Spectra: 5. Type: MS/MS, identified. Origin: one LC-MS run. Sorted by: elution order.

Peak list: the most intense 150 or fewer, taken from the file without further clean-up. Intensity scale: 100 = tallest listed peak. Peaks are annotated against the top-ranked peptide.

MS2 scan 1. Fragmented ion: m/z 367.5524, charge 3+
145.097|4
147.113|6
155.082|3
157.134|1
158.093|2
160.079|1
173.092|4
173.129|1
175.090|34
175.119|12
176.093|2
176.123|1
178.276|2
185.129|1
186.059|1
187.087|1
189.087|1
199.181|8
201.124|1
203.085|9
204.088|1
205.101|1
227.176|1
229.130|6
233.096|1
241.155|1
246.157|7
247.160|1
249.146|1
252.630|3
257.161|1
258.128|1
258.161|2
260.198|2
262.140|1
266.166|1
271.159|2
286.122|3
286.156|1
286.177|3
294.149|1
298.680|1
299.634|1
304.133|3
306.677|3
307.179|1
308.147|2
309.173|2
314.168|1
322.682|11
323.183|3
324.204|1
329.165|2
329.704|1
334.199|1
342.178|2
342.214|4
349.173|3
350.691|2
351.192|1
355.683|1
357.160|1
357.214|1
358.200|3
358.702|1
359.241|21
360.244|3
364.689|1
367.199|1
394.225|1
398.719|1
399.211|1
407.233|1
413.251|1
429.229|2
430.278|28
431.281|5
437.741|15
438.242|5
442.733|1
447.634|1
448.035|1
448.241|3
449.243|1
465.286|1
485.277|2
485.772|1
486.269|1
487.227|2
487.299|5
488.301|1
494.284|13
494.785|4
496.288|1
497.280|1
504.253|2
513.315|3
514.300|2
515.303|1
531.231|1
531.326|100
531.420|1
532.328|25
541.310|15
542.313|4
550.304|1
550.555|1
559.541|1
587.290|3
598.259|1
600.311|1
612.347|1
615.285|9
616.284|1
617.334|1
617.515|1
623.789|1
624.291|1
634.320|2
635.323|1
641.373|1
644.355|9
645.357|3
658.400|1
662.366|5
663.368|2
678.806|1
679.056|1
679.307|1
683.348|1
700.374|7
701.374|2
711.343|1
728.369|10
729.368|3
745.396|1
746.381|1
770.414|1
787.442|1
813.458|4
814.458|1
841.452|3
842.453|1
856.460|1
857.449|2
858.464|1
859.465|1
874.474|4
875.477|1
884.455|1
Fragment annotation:
- y1+ +K, 147.11
- y2+ +L, 260.20
- y5+ +RNQ, 658.40
- y5++, 329.70
- y6+ +E, 787.44
- y6++, 394.23
- y7+ +S, 874.47
- y7++, 437.74
- y8++ +L, 494.28
- b2+ +LL, 227.18
- b7+, 841.45
- y4-NH3+, 485.28
- y5-NH3+, 641.37
- y6-NH3+, 770.41
- y7-H2O+, 856.46
- y7-NH3+, 857.45
- y7-NH3++, 429.23
- y8-NH3++, 485.77
- a2+, 199.18
- a7+, 813.46
- y7++ isotope, 438.24
- y8-NH3++ isotope, 486.27
- y8++ isotope, 494.79
- a7+ isotope, 814.46
- b7+ isotope, 842.45
- y7+ isotope, 875.48
Sequence: LLSERNQLK (confidence 0.90)
Theoretical neutral mass: 1099.6350 Da
Error: +0.4 ppm
Bonds covered: 6 of 8
Protein's organism: Homo sapiens
Measured neutral mass: 1099.635 Da
Probable second peptide in the scan: AMTALAR [z=2] - y1+ 175.12, b2+ 203.09, y2+ 246.16, b3+ 304.13, y3+ 359.24, y4+ 430.28, y5+ 531.33, y6+ 662.37

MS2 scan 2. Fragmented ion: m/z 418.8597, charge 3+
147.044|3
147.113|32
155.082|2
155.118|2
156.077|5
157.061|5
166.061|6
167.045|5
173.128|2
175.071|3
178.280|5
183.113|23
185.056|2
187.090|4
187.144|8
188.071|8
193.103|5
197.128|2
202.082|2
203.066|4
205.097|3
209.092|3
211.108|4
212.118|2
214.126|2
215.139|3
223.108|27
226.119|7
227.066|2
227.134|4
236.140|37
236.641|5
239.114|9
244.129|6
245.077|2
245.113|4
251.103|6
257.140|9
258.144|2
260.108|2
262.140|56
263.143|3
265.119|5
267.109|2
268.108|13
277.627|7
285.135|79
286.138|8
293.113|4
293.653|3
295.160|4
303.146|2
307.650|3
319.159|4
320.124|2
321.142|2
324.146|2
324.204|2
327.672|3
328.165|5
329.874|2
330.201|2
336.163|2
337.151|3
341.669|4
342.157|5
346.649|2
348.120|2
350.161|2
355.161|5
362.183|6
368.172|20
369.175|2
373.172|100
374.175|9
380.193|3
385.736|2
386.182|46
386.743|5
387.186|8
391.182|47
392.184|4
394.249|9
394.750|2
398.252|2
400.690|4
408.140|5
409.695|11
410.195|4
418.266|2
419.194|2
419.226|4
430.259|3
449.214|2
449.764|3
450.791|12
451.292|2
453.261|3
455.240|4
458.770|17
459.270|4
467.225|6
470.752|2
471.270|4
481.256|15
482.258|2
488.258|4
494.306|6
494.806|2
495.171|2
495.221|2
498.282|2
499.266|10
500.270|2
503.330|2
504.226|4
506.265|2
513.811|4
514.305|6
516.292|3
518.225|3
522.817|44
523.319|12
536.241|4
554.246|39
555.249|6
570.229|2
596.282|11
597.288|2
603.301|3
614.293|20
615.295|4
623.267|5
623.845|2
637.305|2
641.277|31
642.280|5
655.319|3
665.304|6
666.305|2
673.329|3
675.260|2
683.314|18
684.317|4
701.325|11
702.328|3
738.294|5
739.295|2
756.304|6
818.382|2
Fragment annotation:
- y1+ +K, 147.11
- y2+ +D, 262.14
- y3+ +E, 391.18
- y4+ +Y, 554.25
- y4++, 277.63
- y5+ +S, 641.28
- y5++, 321.14
- y6+ +D, 756.30
- b2+ +FH, 285.14
- b3+ +T, 386.18
- b4+ +L, 499.27
- b5+ +D, 614.29
- b5++, 307.65
- b6+ +S, 701.33
- y2-H2O+, 244.13
- y2-NH3+, 245.11
- y3-H2O+, 373.17
- y3-H2O++, 187.09
- y5-H2O+, 623.27
- y6-H2O+, 738.29
- b3-H2O+, 368.17
- b4-H2O+, 481.26
- b5-H2O+, 596.28
- b6-H2O+, 683.31
- b6-H2O++, 342.16
- a2+, 257.14
- a4+, 471.27
- a6+, 673.33
- DS-CO internal, 175.07
- DS-H2O internal, 185.06
- TL-CO internal, 187.14
- TL-H2O internal, 197.13
- DS internal, 203.07
- TL internal, 215.14
- SY-CO internal, 223.11
- ED-H2O internal, 227.07
- HT internal, 239.11
- ED internal, 245.08
- SY internal, 251.10
- YE-CO internal, 265.12
- YE internal, 293.11
- YED internal, 408.14
- HTLD internal, 467.23
- DSYE internal, 495.17
- a2+ isotope, 258.14
- y2+ isotope, 263.14
- b2+ isotope, 286.14
- b3-H2O+ isotope, 369.18
- y3-H2O+ isotope, 374.18
- b3+ isotope, 387.19
- y3+ isotope, 392.18
- b4-H2O+ isotope, 482.26
- b4+ isotope, 500.27
- y4+ isotope, 555.25
- b5-H2O+ isotope, 597.29
- b5+ isotope, 615.30
- y5+ isotope, 642.28
- b6-H2O+ isotope, 684.32
- b6+ isotope, 702.33
- y6-H2O+ isotope, 739.30
Sequence: FHTLDSYEDK (confidence 0.99)
Theoretical neutral mass: 1253.5564 Da
Error: +0.7 ppm
Bonds covered: 8 of 9
Protein's organism: Homo sapiens
Measured neutral mass: 1253.557 Da

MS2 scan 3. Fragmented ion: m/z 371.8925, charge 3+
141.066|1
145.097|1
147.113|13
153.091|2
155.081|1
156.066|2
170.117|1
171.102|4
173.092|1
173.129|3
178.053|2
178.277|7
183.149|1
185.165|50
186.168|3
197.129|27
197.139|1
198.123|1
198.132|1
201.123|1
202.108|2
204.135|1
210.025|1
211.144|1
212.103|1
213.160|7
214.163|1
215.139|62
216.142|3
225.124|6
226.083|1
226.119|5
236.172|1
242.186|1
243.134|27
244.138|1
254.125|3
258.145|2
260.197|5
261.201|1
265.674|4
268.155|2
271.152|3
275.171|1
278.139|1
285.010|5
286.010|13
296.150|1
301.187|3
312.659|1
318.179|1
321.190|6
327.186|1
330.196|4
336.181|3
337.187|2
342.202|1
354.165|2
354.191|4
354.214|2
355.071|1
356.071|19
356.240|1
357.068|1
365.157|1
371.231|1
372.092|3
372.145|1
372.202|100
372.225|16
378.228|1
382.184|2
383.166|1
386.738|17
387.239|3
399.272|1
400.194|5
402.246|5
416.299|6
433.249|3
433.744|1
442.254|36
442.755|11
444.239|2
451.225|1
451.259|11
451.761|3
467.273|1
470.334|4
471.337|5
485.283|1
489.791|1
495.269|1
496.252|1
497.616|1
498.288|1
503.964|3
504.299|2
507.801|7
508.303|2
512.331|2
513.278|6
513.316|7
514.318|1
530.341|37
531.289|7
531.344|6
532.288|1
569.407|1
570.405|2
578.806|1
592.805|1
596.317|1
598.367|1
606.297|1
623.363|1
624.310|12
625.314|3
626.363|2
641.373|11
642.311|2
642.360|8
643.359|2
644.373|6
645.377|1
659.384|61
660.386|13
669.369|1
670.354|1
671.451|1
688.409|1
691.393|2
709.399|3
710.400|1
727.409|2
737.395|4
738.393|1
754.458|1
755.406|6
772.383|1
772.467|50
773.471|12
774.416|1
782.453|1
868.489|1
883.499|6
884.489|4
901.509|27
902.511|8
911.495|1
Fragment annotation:
- y1+ +K, 147.11
- y2+ +L, 260.20
- y3+ +R, 416.30
- y4+ +N, 530.34
- y4++, 265.67
- y5+ +E, 659.38
- y5++, 330.20
- y6+ +L, 772.47
- y6++, 386.74
- y7+ +E, 901.51
- y7++, 451.26
- y8++ +I, 507.80
- b2+ +VI, 213.16
- b3+ +E, 342.20
- y2-H2O+, 242.19
- y3-NH3+, 399.27
- y4-H2O+, 512.33
- y4-NH3+, 513.32
- y5-H2O+, 641.37
- y5-NH3+, 642.36
- y5-H2O++, 321.19
- y6-H2O+, 754.46
- y6-NH3++, 378.23
- y7-H2O+, 883.50
- y7-NH3+, 884.49
- y7-H2O++, 442.25
- a2+, 185.17
- IE-CO internal, 215.14
- IE-H2O internal, 225.12
- IE internal, 243.13
- NR internal, 271.15
- ENR-H2O internal, 382.18
- ENR internal, 400.19
- LENR internal, 513.28
- a2+ isotope, 186.17
- b2+ isotope, 214.16
- IE-CO internal isotope, 216.14
- IE internal isotope, 244.14
- y2+ isotope, 261.20
- y6++ isotope, 387.24
- y7-H2O++ isotope, 442.76
- y7++ isotope, 451.76
- y8++ isotope, 508.30
- y4-NH3+ isotope, 514.32
- y4+ isotope, 531.34
- y5-NH3+ isotope, 643.36
- y5+ isotope, 660.39
- y6+ isotope, 773.47
- y7+ isotope, 902.51
Sequence: VIELENRLK (confidence 0.99)
Theoretical neutral mass: 1112.6554 Da
Error: +0.3 ppm
Bonds covered: 8 of 8
Protein's organism: Mus musculus
Measured neutral mass: 1112.656 Da

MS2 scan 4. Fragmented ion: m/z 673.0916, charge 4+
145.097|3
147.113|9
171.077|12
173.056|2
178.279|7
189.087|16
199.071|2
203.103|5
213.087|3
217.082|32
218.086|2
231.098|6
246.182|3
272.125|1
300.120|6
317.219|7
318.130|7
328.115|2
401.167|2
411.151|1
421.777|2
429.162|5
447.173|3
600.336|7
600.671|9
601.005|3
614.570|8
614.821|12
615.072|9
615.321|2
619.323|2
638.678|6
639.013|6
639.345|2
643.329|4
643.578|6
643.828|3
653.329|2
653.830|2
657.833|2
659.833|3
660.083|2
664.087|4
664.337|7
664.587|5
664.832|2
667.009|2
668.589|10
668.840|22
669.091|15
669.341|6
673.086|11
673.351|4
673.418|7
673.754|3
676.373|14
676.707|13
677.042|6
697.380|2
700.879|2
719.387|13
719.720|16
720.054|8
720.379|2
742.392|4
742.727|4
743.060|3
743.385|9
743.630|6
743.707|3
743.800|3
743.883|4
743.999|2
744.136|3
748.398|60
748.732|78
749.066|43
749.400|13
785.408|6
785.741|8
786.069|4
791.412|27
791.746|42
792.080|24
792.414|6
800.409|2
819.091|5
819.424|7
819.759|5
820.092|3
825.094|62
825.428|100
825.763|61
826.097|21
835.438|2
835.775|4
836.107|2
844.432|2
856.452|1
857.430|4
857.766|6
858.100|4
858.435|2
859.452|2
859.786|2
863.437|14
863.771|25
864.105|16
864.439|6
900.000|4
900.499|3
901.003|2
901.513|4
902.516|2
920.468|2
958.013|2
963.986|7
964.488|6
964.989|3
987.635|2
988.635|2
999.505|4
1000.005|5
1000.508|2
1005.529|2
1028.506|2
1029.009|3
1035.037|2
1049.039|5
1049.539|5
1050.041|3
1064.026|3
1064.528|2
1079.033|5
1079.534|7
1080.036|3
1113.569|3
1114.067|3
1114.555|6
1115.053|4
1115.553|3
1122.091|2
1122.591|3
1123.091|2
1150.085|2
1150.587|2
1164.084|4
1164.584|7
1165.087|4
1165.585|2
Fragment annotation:
- y1+ +K, 147.11
- y2+ +V, 246.18
- y3+ +A, 317.22
- y8+, 844.43
- y16++, 900.00
- y16+++, 600.34
- y17+++ +D, 638.68
- y18+++ +L, 676.37
- y19+++ +E, 719.39
- y20++ +S, 1122.09
- y20+++, 748.40
- y21+++ +E, 791.41
- y22+++ +T, 825.09
- y23+++ +D, 863.44
- b2+ +TD, 217.08
- b3+ +T, 318.13
- b4+ +E, 447.17
- b2-H2O+, 199.07
- b3-H2O+, 300.12
- b4-H2O+, 429.16
- a2+, 189.09
- precursor-H2O++++, 668.59
- precursor-NH3++++, 668.84
- TE-CO internal, 203.10
- TE-H2O internal, 213.09
- TE internal, 231.10
- b2+ isotope, 218.09
- y16+++ isotope, 600.67
- y16+++ 2nd isotope, 601.01
- y17+++ isotope, 639.01
- y17+++ 2nd isotope, 639.35
- precursor-NH3++++ isotope, 669.09
- precursor-NH3++++ 2nd isotope, 669.34
- y18+++ isotope, 676.71
- y18+++ 2nd isotope, 677.04
- y19+++ isotope, 719.72
- y19+++ 2nd isotope, 720.05
- y20+++ isotope, 748.73
- y20+++ 2nd isotope, 749.07
- y20+++ 3rd isotope, 749.40
- y21+++ isotope, 791.75
- y21+++ 2nd isotope, 792.08
- y21+++ 3rd isotope, 792.41
- y22+++ isotope, 825.43
- y22+++ 2nd isotope, 825.76
- y22+++ 3rd isotope, 826.10
- y23+++ isotope, 863.77
- y23+++ 2nd isotope, 864.11
- y23+++ 3rd isotope, 864.44
- y16++ isotope, 900.50
- y16++ 2nd isotope, 901.00
- y20++ isotope, 1122.59
- y20++ 2nd isotope, 1123.09
Sequence: TDTESELDLISRLSREHGAFDAVK (confidence 0.99)
Theoretical neutral mass: 2688.3355 Da
Error: +0.7 ppm
Bonds covered: 12 of 23
Protein's organism: Homo sapiens
Measured neutral mass: 2688.337 Da

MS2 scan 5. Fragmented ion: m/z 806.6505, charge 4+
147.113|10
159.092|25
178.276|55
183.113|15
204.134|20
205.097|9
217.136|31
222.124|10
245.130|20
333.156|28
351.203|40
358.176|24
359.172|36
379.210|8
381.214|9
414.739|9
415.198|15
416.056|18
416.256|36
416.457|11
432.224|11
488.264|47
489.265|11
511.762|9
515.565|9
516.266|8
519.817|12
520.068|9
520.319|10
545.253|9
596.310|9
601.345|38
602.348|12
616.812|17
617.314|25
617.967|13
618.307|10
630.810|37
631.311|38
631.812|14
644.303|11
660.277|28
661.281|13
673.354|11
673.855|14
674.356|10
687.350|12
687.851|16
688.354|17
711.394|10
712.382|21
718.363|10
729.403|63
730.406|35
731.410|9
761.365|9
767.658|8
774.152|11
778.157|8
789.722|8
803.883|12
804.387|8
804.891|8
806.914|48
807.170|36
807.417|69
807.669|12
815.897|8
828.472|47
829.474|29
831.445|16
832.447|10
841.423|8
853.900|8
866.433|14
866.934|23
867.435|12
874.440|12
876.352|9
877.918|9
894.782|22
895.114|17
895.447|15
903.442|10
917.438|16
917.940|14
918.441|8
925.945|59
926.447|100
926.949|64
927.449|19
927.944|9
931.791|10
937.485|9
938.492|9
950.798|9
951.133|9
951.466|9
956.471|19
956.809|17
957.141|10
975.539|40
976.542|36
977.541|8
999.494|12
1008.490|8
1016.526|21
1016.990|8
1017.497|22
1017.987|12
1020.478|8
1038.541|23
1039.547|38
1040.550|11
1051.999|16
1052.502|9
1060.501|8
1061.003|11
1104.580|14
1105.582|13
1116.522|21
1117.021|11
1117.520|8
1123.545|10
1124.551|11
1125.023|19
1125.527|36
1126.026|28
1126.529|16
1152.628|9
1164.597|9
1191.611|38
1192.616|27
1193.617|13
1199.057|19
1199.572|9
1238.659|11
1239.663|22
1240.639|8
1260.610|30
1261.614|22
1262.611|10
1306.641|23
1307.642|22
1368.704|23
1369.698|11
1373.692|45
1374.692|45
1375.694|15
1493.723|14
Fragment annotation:
- y1+ +K, 147.11
- y2+ +G, 204.13
- y3+ +F, 351.20
- y4+ +H, 488.26
- y5+ +L, 601.35
- y6+ +Q, 729.40
- y7+ +V, 828.47
- y7++, 414.74
- y8+ +F, 975.54
- y9+ +E, 1104.58
- y10+ +S, 1191.61
- y10++, 596.31
- y11+ +D, 1306.64
- y13++ +NW, 803.88
- y15++ +PF, 925.95
- b3+ +(pyro)-QVF, 358.18
- b4+ +G, 415.20
- b6+ +QT, 644.30
- b10+, 1123.55
- b11+ +H, 1260.61
- b11++, 630.81
- b12+ +I, 1373.69
- b12++, 687.35
- b15++ +PFN, 866.43
- b17++ +WD, 1016.99
- b18++ +S, 1060.50
- b19++ +E, 1125.02
- y6-NH3+, 712.38
- y15-NH3++, 917.44
- a2+, 183.11
- FG internal, 205.10
- PF internal, 245.13
- FGQ internal, 333.16
- PFN internal, 359.17
- IHQ internal, 379.21
- VFGQ internal, 432.22
- IHQH internal, 516.27
- PFNW internal, 545.25
- PFNWD internal, 660.28
- imm W, 159.09
- y4+ isotope, 489.27
- y5+ isotope, 602.35
- b11++ isotope, 631.31
- b11++ 2nd isotope, 631.81
- PFNWD internal isotope, 661.28
- b12++ isotope, 687.85
- b12++ 2nd isotope, 688.35
- y6+ isotope, 730.41
- y6+ 2nd isotope, 731.41
- y13++ isotope, 804.39
- y13++ 2nd isotope, 804.89
- y7+ isotope, 829.47
- b15++ isotope, 866.93
- b15++ 2nd isotope, 867.44
- y15-NH3++ isotope, 917.94
- y15-NH3++ 2nd isotope, 918.44
- y15++ isotope, 926.45
- y15++ 2nd isotope, 926.95
- y15++ 3rd isotope, 927.45
- y8+ isotope, 976.54
- y8+ 2nd isotope, 977.54
- b18++ isotope, 1061.00
- y9+ isotope, 1105.58
- b10+ isotope, 1124.55
- b19++ isotope, 1125.53
- b19++ 2nd isotope, 1126.03
- b19++ 3rd isotope, 1126.53
- y10+ isotope, 1192.62
- y10+ 2nd isotope, 1193.62
- b11+ isotope, 1261.61
- b11+ 2nd isotope, 1262.61
- y11+ isotope, 1307.64
- b12+ isotope, 1374.69
- b12+ 2nd isotope, 1375.69
Sequence: (pyro)-QVFGQTTIHQHIPFNWDSEFVQLHFGK (confidence 0.99)
Theoretical neutral mass: 3222.5676 Da
Error: +1.7 ppm
Bonds covered: 19 of 26
Protein's organism: Homo sapiens
Measured neutral mass: 3222.573 Da

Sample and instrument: Organisms in this study: Homo sapiens and Mus musculus. Sample details: genotype: JMJD5 wild type. Proteolysis was carried out with trypsin. Spectra from Orbitrap Fusion Lumos, fragmentation method HCD.